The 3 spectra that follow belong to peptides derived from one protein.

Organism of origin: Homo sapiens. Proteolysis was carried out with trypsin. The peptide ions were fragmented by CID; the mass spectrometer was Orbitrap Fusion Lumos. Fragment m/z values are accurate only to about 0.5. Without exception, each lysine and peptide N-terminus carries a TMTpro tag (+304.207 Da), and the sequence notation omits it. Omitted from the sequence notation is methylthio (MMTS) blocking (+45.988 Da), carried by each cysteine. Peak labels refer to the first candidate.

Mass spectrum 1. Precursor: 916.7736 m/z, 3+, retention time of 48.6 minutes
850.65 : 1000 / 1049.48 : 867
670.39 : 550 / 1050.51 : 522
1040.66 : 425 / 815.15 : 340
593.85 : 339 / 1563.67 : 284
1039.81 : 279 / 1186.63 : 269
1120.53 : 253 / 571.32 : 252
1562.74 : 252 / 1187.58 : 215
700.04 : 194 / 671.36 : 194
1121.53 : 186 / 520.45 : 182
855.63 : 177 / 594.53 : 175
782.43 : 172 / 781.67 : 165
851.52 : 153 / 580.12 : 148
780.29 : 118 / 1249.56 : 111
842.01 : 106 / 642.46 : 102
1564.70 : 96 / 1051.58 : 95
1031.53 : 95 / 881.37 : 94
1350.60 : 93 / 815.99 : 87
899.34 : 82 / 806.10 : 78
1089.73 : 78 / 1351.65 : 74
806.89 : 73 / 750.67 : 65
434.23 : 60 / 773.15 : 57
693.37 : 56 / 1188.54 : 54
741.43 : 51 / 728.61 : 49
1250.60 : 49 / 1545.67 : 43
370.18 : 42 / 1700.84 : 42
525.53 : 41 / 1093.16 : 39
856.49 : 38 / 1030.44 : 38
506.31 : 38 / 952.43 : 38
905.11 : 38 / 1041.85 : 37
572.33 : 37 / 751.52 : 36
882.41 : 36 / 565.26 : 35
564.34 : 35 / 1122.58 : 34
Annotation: y5 564.34 | y6 693.37 | y7 780.29 | y8 881.37 | y9 952.43 | y10 1049.48 | y11 1120.53 | y12 1249.56 | y13 1350.60 | y15 1562.74 | y15++ 781.67 | y16++ 855.63 | y20++ 1039.81 | y21++ 1089.73 | b1 434.23 | b2 571.32 | b3 670.39 | b7++ 520.45 | b8 1186.63 | b8++ 593.85 | b10++ 700.04 | b11++ 750.67 | b12++ 815.15 | b13++ 850.65 | b14++ 899.34 | b18++ 1093.16 | y15-NH3 1545.67 | b11-H2O++ 741.43 | b12-H2O++ 806.10 | b9++ or a3 642.46 | b2 M+1 572.33 | b3 M+1 671.36 | y8 M+1 882.41 | y10 M+1 1050.51 | y11 M+1 1121.53 | b8 M+1 1187.58 | y12 M+1 1250.60 | y13 M+1 1351.65 | y15 M+1 1563.67
Peptide call: EHVPSGQFPDTEAPATSETSNSR 99%

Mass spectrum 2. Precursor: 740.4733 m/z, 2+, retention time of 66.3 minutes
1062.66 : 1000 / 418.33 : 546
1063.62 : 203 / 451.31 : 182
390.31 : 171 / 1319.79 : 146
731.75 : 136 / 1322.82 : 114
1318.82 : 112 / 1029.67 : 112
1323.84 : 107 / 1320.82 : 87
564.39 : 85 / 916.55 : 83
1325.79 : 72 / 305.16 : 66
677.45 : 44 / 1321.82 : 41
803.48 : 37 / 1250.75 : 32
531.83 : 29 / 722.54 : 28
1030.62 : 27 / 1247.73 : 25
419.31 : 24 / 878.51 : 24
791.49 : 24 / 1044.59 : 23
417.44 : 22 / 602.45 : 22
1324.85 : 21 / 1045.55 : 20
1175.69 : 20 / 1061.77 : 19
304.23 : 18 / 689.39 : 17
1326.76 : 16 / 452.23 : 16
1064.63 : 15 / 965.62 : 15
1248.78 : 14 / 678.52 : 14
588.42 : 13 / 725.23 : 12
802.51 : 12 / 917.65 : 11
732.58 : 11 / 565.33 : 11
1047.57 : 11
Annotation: y1 451.31 | y2 564.39 | y3 677.45 | y4 791.49 | y5 878.51 | y7 1062.66 | y7++ 531.83 | b1 418.33 | b3 602.45 | b4 689.39 | b5 803.48 | b6 916.55 | b7 1029.67 | y7-H2O 1044.59 | a1 390.31 | precursor-H2O++ 731.75 | b1 M+1 419.31 | y1 M+1 452.23 | y2 M+1 565.33 | y3 M+1 678.52 | b6 M+1 917.65 | b7 M+1 1030.62 | y7 M+1 1063.62
Peptide call: LPSSNLLK 99%

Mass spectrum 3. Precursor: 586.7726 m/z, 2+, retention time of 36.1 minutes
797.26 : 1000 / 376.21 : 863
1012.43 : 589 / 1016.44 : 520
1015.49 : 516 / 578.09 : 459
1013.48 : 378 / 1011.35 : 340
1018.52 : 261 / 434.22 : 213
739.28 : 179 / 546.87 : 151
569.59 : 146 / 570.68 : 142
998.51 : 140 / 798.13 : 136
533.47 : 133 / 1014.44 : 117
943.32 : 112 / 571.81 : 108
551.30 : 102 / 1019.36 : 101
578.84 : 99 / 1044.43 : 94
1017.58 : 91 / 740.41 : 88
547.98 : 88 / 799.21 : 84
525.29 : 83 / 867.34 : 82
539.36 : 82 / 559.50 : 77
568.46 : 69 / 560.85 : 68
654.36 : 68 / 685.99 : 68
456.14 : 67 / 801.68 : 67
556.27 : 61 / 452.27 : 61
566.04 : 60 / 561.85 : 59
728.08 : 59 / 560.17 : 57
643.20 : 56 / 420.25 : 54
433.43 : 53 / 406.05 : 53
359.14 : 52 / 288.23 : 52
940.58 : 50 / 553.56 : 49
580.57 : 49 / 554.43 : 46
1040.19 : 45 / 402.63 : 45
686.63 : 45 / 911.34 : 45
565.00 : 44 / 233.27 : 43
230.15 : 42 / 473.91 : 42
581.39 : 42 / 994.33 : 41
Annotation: y3 376.21 | y6 739.28 | b1 434.22 | b2 533.47 | b4 797.26 | b5 911.34 | b6 998.51 | y3-NH3 359.14 | a3 654.36 | precursor-H2O++ 578.09 | y6 M+1 740.41 | b4 M+1 798.13
Peptide call: EVCDNSR 90%

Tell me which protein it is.
Starch-binding domain-containing protein 1 (STBD1, O95210).

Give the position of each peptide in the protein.
EVCDNSR (106-112), EHVPSGQFPDTEAPATSETSNSR (113-135), LPSSNLLK (173-180).

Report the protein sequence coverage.
They account for 38 of the protein's 358 residues (11%).